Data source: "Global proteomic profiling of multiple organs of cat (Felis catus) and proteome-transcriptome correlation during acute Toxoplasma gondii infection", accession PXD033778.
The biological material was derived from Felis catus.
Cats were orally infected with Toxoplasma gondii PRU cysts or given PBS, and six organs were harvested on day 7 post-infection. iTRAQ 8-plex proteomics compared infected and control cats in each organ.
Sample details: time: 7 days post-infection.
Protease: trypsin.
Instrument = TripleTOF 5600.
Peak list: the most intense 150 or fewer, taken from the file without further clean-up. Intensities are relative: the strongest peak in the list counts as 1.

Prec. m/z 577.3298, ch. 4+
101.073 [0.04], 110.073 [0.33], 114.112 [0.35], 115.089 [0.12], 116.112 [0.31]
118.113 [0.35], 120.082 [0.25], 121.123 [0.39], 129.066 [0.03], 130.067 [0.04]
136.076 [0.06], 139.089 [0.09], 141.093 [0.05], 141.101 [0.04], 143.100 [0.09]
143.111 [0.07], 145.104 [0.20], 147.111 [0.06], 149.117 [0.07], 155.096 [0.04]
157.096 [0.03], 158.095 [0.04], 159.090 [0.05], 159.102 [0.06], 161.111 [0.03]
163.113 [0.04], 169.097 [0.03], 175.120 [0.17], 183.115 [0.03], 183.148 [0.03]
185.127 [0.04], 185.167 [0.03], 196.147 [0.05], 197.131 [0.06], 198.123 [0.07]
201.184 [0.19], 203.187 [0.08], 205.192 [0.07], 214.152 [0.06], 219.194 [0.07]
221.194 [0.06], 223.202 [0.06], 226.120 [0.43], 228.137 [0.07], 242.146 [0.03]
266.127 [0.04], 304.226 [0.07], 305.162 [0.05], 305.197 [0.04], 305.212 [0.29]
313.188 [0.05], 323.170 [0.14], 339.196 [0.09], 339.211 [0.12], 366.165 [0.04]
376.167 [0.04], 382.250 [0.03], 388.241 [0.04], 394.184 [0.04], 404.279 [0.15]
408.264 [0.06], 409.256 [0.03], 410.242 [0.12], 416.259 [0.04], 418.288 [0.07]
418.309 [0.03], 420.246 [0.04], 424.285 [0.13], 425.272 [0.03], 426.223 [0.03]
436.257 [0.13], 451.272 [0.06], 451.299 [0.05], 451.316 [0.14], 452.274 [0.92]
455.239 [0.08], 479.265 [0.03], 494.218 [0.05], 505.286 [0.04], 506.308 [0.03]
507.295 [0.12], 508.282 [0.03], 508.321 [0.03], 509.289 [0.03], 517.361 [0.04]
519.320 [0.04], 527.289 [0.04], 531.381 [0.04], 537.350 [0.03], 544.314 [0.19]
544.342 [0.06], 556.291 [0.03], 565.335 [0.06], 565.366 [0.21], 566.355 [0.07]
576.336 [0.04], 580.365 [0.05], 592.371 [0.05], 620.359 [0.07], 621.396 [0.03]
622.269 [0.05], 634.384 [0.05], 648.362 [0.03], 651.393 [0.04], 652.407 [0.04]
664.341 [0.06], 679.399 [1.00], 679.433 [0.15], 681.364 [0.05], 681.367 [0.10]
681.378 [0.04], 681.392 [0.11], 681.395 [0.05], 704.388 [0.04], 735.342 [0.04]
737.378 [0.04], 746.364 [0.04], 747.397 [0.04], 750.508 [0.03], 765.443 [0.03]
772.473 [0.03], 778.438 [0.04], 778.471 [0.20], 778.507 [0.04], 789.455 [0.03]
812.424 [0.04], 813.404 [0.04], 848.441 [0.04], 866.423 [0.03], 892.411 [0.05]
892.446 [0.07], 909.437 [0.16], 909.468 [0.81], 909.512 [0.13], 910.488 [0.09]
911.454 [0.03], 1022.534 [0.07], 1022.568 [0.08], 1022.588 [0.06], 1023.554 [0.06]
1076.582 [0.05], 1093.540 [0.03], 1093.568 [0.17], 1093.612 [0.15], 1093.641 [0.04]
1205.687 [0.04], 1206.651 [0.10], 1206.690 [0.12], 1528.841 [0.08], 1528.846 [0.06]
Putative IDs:
- [iTRAQ8plex]-FINVPPQIALPMHQQLR	almost certain
Mass error: -5.8 ppm; Cleavages seen: 13 of 16; Protein match: BRCA2 and CDKN1A-interacting protein (BCCIP, A0ABI7WZM0); Measured neutral mass: 2305.290 Da
Peaks accounted for: b3 = 679.399; b1 = 452.274; y7 = 909.468; internal PQ = 226.120; tag reporter = 121.123; tag reporter = 118.113; tag reporter = 114.112; immonium H = 110.073; tag reporter = 116.112; cleaved tag = 305.212; b2 = 565.366; b4 = 778.471; y4 = 544.314; y1 = 175.120; y9 = 1093.612; internal PPQ = 323.170; internal PPQI = 436.257; a1 = 424.285; internal PQIA = 410.242; y10 = 1206.690; internal PPQIA = 507.295; y13 = 1528.841; y7 2+ = 455.239; y8 = 1022.568; internal PQ-CO = 198.123; y7-NH3 = 892.446; y5-NH3 = 664.341; internal QIA = 313.188; internal PMHQ = 494.218; y9-NH3 = 1076.582; internal HQQ = 394.184; y5 = 681.378; y3 = 416.259; internal IA = 185.127; y6 = 812.424; y1-NH3 = 158.095; y4-NH3 = 527.289